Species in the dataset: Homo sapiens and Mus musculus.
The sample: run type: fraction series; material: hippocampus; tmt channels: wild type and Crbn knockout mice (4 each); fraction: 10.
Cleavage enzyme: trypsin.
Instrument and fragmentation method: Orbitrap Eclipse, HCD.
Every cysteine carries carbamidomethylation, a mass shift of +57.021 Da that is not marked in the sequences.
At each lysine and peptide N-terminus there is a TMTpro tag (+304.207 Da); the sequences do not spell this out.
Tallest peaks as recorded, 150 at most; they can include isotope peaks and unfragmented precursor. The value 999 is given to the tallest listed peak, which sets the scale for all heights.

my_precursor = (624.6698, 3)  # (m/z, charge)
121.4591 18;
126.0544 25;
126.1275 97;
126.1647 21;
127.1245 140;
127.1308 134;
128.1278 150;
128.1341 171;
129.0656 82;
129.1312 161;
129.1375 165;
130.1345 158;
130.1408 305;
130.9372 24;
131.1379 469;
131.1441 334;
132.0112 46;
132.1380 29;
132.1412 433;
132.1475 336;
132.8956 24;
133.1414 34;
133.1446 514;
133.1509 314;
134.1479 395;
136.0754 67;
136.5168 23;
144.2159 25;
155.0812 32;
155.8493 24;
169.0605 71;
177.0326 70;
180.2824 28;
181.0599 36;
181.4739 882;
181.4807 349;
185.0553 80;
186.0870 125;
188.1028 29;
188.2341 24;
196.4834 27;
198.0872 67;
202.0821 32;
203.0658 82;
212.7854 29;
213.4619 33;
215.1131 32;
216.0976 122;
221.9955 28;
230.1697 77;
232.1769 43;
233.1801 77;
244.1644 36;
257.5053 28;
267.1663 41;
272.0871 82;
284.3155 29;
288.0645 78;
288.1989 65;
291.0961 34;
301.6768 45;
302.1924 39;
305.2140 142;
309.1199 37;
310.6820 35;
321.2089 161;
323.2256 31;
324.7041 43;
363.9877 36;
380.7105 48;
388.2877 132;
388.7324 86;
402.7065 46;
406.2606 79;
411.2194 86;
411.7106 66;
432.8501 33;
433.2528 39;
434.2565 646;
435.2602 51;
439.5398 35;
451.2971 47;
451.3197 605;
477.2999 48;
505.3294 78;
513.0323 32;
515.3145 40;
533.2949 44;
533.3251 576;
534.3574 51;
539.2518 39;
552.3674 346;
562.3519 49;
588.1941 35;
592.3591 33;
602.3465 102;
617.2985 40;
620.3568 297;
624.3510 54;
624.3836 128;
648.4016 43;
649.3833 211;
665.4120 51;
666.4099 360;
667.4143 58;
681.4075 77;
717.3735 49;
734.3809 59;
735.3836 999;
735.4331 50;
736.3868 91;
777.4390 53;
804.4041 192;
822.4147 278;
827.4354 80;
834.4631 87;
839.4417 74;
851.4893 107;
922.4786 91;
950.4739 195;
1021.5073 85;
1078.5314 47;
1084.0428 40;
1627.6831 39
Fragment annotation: 451.3197 = y1, 552.3674 = y2, 666.4099 = y3, 851.4893 = y5, 434.2565 = b1, 533.3251 = b2, 620.3568 = b3, 735.3836 = b4, 822.4147 = b5, 950.4739 = b6, 1021.5073 = b7, 1078.5314 = b8, 534.3574 = y2-H2O, 648.4016 = y3-H2O, 649.3833 = y3-NH3, 324.7041 = y3-H2O++, 777.4390 = y4-NH3, 388.7324 = y4-H2O++, 834.4631 = y5-NH3, 515.3145 = b2-H2O, 602.3465 = b3-H2O, 717.3735 = b4-H2O, 804.4041 = b5-H2O, 406.2606 = a1, 505.3294 = a2, 592.3591 = a3, 922.4786 = a6, 129.0656 = internal AG, 185.0553 = internal SD-H2O, 186.0870 = internal GQ, 188.1028 = internal SQ-CO, 198.0872 = internal SQ-H2O, 203.0658 = internal SD, 216.0976 = internal SQ, 305.2140 = intact tag, 126.1275 = reporter ion, 127.1245 = reporter ion, 127.1308 = reporter ion, 128.1278 = reporter ion, 128.1341 = reporter ion, 129.1312 = reporter ion, 129.1375 = reporter ion, 130.1345 = reporter ion, 130.1408 = reporter ion, 131.1379 = reporter ion, 131.1441 = reporter ion, 132.1380 = reporter ion, 132.1412 = reporter ion, 132.1475 = reporter ion, 133.1414 = reporter ion, 133.1446 = reporter ion, 133.1509 = reporter ion, 134.1479 = reporter ion, 435.2602 = b1 iso1, 667.4143 = y3 iso1, 736.3868 = b4 iso1
Candidate: EVSDSQAGQNTK
Probability correct: 0.99
Other contenders: nothing close
Mods: only the fixed ones | Mass error: -0.3 ppm | Intensity explained: 71% | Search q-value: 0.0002 | From protein: HIRA-interacting protein 3 (Hirip3, Q8BLH7) | Organism: Mus musculus | Order not fixed by the main ion series: none